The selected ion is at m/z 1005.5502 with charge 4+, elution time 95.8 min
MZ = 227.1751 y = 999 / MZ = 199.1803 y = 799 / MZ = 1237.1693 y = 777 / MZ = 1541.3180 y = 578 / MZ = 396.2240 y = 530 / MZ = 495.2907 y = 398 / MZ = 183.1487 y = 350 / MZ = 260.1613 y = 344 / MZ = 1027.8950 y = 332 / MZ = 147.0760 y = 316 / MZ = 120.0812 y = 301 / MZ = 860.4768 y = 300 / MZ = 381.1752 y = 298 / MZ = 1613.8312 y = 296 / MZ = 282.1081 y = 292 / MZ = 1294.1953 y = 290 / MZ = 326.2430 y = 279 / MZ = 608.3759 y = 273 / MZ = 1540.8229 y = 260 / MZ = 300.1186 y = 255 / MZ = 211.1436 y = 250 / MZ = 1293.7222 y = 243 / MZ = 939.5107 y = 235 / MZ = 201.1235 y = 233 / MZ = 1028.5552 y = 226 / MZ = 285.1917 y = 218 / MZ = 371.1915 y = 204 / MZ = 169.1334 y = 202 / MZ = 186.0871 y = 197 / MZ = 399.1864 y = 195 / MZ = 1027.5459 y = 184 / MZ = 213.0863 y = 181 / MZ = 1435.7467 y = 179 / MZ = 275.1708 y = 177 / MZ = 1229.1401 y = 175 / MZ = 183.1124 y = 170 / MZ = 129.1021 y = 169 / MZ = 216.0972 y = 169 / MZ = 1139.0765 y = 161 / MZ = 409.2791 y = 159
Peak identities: y2 +QK at 275.1708; y14 at 1613.8312; y19²⁺ at 1139.0765; y21²⁺ +PV at 1237.1693; y22²⁺ +L at 1293.7222; y25²⁺ +GQV at 1435.7467; y27²⁺ +PL at 1540.8229; y27³⁺ at 1027.5459; b2 +LI at 227.1751; b3 +V at 326.2430; b9 at 939.5107; y1-H2O at 129.1021; b4-H2O at 409.2791; a2 at 199.1803; PDS-H2O internal at 282.1081; PDS internal at 300.1186; PLGQ internal at 396.2240; PDSV internal at 399.1864; PLGQV internal at 495.2907; PLGQVL internal at 608.3759; y27²⁺+i at 1541.3180
Possible sequences: {"LIVTNPDSVPLGQVLPVWLNHLPLKDDTVENDVIQK": 0.90}
Formula: C183H296N46O55
Calculated monoisotopic mass: 4018.1779 Da
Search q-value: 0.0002
Measured neutral mass: 4018.172 Da

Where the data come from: The origin of the sample is Drosophila melanogaster. Digestion protease: trypsin. Fragmentation by HCD; spectra measured on Q Exactive.